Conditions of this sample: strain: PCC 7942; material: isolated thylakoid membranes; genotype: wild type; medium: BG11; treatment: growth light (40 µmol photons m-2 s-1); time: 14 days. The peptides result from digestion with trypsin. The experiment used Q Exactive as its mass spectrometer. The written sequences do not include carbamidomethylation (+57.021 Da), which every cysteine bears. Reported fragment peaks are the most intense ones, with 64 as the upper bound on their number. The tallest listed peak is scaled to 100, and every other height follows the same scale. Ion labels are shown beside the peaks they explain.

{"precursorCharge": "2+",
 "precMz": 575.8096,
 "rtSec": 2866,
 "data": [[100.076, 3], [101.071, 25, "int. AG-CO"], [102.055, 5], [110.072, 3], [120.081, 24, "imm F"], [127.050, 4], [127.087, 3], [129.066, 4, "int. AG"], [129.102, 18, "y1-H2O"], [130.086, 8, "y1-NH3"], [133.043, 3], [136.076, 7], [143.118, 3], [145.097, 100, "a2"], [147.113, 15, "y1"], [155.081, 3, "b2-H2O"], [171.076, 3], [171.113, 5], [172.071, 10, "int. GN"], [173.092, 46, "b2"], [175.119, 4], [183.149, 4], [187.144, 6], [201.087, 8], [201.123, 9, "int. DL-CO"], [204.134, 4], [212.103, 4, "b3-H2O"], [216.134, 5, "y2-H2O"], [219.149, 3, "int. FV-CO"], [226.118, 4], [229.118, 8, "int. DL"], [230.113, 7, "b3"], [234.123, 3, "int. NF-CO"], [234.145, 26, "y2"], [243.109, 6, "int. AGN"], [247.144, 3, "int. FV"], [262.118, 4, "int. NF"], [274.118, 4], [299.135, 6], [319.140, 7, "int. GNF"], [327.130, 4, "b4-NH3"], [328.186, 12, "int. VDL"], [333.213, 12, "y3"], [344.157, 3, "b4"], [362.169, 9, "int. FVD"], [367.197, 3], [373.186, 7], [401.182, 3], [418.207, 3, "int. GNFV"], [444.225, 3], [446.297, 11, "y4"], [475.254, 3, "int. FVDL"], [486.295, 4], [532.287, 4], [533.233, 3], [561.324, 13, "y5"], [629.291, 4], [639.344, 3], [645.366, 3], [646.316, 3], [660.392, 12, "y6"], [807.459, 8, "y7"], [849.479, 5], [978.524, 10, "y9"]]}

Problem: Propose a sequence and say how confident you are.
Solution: TAGNFVDLVSK
Match confidence: 99%
Alternative assignments: none